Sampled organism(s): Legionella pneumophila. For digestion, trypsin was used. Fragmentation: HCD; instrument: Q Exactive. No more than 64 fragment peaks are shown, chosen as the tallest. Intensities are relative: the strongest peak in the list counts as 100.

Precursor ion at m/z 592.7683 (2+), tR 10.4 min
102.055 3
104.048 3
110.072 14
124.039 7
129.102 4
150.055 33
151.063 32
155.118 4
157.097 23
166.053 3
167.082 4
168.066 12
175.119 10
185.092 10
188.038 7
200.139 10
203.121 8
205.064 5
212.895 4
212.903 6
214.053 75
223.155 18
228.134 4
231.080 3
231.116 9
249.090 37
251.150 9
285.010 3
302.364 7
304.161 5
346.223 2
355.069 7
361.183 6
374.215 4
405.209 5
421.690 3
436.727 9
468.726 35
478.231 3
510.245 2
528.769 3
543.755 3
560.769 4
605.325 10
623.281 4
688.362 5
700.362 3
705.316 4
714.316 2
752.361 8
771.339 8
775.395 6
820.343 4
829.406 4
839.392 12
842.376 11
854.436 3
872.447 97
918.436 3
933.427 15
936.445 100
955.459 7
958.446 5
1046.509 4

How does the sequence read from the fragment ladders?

The neutral mass is 1183.522 Da for the 2+ precursor at m/z 592.7683.

y ions, from the C-terminus, starting at water plus a proton (19.018):
y1 175.119: +156.101 = R
y2 304.161: +129.042 = E
y3 405.209: +101.048 = T
y5 605.325: +200.116 = possibly L/I + S, or T + V (order not shown)
y6 752.361: +147.036 = M(+15.99)
y7 839.392: +87.031 = S
y8 936.445: +97.053 = P
The gap from the last y ion to the whole peptide (MH+) is 248.08, which corresponds to possibly M(+15.99) + T (order not shown)

From these steps alone: [248.08 Da]PSM[Oxidation][200.116 Da]TER.

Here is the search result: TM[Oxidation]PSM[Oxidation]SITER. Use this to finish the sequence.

- TM[Oxidation]: calculated 248.083, observed 248.08
- SI: calculated 200.116, observed 200.116
The whole peptide comes to 1183.521 Da, against 1183.522 measured.

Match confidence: confident
Assigned peaks: immonium E = 102.055; y1+ = 175.119; b2-CH4SO+ = 185.092; b2-H2O+ = 231.080; b2+ = 249.090; y2+ = 304.161; y3+ = 405.209; y8-CH4SO++ = 436.727; y8++ = 468.726; p-CH4SO++ = 560.769; y5+ = 605.325; y6-CH4SO+ = 688.362; y6+ = 752.361; y7-CH4SO+ = 775.395; y7+ = 839.392; y8-CH4SO+ = 872.447; y8-H2O+ = 918.436; y8+ = 936.445